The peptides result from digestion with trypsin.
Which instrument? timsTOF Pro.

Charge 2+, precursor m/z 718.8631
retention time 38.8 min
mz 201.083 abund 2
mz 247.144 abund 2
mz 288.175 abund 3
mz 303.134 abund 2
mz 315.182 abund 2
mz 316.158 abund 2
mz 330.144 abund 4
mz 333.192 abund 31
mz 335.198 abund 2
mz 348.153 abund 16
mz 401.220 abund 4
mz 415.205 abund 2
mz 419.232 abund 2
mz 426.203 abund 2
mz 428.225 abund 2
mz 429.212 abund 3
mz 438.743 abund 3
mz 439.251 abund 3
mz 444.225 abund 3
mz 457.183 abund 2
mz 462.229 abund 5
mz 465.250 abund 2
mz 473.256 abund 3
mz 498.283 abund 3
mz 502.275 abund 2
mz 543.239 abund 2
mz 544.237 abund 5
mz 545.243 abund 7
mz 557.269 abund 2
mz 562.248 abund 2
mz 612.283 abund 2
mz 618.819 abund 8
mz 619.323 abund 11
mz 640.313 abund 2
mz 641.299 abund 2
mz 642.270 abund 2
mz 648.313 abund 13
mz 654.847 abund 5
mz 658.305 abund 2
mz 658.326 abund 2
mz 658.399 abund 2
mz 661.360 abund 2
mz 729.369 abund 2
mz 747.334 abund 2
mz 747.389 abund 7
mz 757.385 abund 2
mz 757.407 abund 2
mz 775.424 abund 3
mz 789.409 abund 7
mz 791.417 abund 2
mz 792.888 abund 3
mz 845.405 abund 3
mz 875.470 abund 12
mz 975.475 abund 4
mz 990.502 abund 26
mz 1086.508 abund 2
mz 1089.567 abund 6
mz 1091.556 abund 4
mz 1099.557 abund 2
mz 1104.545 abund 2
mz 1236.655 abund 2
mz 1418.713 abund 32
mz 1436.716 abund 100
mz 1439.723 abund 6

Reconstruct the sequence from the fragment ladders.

Precursor m/z 718.8631, charge 2+, neutral mass 1435.712 Da.

y ladder (C-terminus first), start = water + proton (19.018):
y2 333.192: +314.174 = a mass that would fit K + W
y3 462.229: +129.037 = E
y4 648.313: +186.084 = W
y5 747.389: +99.076 = V
y6 875.470: +128.081 = K
y7 990.502: +115.032 = D
y8 1089.567: +99.065 = V
y9 1236.655: +147.088 = F
Gap between the last y ion and the whole peptide (MH+): 200.06 = a mass that would fit A + E

Here is the b series, read from the N-terminus and starting from a proton (1.007):
b2 201.083: +200.076 = a mass that would fit A + E
b3 348.153: +147.070 = F
b5 562.248: +214.095 = a mass that would fit D + V
b7 789.409: +227.161 = a mass that would fit K + V
b8 975.475: +186.066 = W
Remaining mass between the last b ion and MH+ - H2O: 443.23 = an open gap

Sequence with mass gaps: [200.076]FVDKVWE[314.174].

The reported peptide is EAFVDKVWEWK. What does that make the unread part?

200.076 Da is EA, whose residues add up to 200.080.
314.174 Da is WK, whose residues add up to 314.174.
The peptide's calculated mass is 1435.714 Da.

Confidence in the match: confident, 99%
Ions assigned:
- parent, 1436.72
- y2, 333.19
- y7, 990.50
- b3, 348.15
- y4, 648.31
- y6, 875.47
- y9++ iso1, 619.32
- y9++, 618.82
- y5, 747.39
- b7, 789.41
- y8, 1089.57
- b5-H2O, 544.24
- y3, 462.23
- b3-H2O, 330.14
- b8, 975.48
- y3-H2O, 444.23
- b4-H2O, 429.21
- y2-NH3, 316.16
- b9, 1104.55
- b9-H2O, 1086.51
- b5, 562.25
- y9, 1236.66
- y5-H2O, 729.37
- y2-H2O, 315.18
- b2, 201.08